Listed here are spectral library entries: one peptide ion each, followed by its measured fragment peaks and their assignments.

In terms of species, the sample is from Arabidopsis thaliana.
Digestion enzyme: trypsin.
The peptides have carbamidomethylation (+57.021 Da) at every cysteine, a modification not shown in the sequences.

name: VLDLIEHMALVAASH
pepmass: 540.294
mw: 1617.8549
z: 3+
No. & mass/charge & Relative & Ion \\
1 & 149.781 & 52 &  \\
2 & 156.077 & 422 & y1 \\
3 & 166.965 & 53 &  \\
4 & 185.166 & 877 & a2 \\
5 & 185.180 & 69 &  \\
6 & 201.124 & 99 & internal LD-CO \\
7 & 213.161 & 357 & b2 \\
8 & 229.118 & 134 & internal LD \\
9 & 243.110 & 270 & y2 \\
10 & 314.147 & 134 & y3 \\
11 & 328.188 & 198 & b3 \\
12 & 342.204 & 130 & internal LDL \\
13 & 385.186 & 292 & y4 \\
14 & 468.744 & 247 & y9²⁺ \\
15 & 484.255 & 208 & y5 \\
16 & 515.416 & 73 &  \\
17 & 533.260 & 114 & y10²⁺ \\
18 & 589.806 & 273 & y11²⁺ \\
19 & 597.337 & 146 & y6 \\
20 & 608.307 & 117 &  \\
21 & 646.350 & 292 & y12²⁺ \\
22 & 668.374 & 134 & y7 \\
23 & 694.860 & 98 & y13-H2O²⁺ \\
24 & 695.348 & 88 &  \\
25 & 703.863 & 999 & y13²⁺ \\
26 & 739.347 & 127 &  \\
27 & 760.406 & 489 & y14²⁺ \\
28 & 799.416 & 165 & y8 \\
29 & 810.394 & 89 &  \\
30 & 923.478 & 202 &  \\
31 & 936.476 & 235 & y9 \\
32 & 1022.535 & 188 & b9 \\
33 & 1023.522 & 93 &  \\
34 & 1065.519 & 115 & y10 \\
$$$$
Confidence: near certain